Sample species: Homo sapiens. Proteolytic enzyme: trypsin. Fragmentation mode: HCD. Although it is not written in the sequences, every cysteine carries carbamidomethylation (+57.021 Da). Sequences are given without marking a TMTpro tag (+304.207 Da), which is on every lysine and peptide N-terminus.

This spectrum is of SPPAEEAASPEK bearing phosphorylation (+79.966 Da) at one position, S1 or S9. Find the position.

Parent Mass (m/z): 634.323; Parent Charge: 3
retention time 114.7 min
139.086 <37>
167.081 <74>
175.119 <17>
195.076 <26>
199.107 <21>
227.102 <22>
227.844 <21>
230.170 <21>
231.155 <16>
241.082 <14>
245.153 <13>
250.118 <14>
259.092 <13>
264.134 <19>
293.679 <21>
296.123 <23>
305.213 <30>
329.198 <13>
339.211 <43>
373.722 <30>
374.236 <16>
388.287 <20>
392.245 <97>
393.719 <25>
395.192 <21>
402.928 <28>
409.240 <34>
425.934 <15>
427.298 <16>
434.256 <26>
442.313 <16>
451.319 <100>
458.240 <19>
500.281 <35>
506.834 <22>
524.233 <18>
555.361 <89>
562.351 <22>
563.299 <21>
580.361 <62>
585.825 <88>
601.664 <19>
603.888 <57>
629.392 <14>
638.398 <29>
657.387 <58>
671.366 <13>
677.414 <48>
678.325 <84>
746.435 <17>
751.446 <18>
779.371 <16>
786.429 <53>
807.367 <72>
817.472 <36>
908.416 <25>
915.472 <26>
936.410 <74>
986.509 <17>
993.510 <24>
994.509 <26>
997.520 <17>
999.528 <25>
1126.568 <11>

The site is S9, that is, SPPAEEAAS(ph)PEK. With the modification on S9 there is a fit to b1 at 392.245, b4 at 657.387 and b5 at 786.429; with it on S1 there is not.

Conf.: 99%
Fragment assignments: y1 = 451.319 | b1 = 392.245 | y2 = 580.361 | b4 = 657.387 | b5 = 786.429 | y3 = 677.414 | y3^2 = 339.211 | y5-98 = 817.472 | y5-98^2 = 409.240 | intact tag = 305.213 | y4-98^2 = 373.722 | b6 = 915.472 | y2-18 = 562.351 | int. PPAE = 395.192 | p-98^3 = 601.664 | int. PPAEE = 524.233 | b7 = 986.509 | y4-98 = 746.435 | a4 = 629.392 | b9-98 = 1126.568